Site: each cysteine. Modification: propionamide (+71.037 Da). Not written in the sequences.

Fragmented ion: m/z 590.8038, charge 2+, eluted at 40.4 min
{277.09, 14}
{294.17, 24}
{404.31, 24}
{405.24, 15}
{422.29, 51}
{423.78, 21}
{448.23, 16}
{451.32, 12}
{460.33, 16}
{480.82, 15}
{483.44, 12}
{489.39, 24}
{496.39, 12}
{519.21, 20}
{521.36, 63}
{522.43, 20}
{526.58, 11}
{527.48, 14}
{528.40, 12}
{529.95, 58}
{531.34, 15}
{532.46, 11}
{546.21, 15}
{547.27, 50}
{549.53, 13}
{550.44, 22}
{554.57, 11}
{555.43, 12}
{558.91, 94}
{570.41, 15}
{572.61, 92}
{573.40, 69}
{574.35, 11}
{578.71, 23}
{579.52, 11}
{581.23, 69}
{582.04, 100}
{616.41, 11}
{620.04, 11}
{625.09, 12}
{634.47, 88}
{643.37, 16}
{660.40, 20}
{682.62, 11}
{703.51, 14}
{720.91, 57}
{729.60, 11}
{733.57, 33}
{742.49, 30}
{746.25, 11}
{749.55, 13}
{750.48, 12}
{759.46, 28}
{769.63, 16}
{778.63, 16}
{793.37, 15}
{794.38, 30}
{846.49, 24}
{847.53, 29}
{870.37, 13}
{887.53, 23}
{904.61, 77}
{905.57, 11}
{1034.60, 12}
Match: M(ox)EGNVLVQFK (99%)
Mods: oxidation on M1; Precursor mass error: -2.3 ppm; Bonds covered: 8 of 9; Neutral mass: 1179.593 Da
Identified fragments: y2 at 294.17; y3 at 422.29; y4 at 521.36; y5 at 634.47; y6 at 733.57; y7 at 847.53; y8 at 904.61; b2 at 277.09; b4 at 448.23; b5 at 547.27; b6 at 660.40; b7 at 759.46; b8 at 887.53; b9 at 1034.60; y3-H2O at 404.31; b6-NH3 at 643.37; p-H2O²⁺ at 582.04; y4 13C at 522.43; y8 13C at 905.57

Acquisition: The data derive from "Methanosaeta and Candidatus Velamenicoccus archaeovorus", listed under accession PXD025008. The sample: run type: fraction series; organism: Methanosaeta and Candidatus Velamenicoccus archaeovorus (enrichment culture); material: cells; medium: methanogenic medium with limonene as carbon source; extract: 10 000 S pellet (10kS cells); fraction: gel slice 10. Protease used: trypsin. Fragment spectra were generated by CID and measured on LTQ Orbitrap Velos. Expect fragment mass errors of up to 0.5 m/z.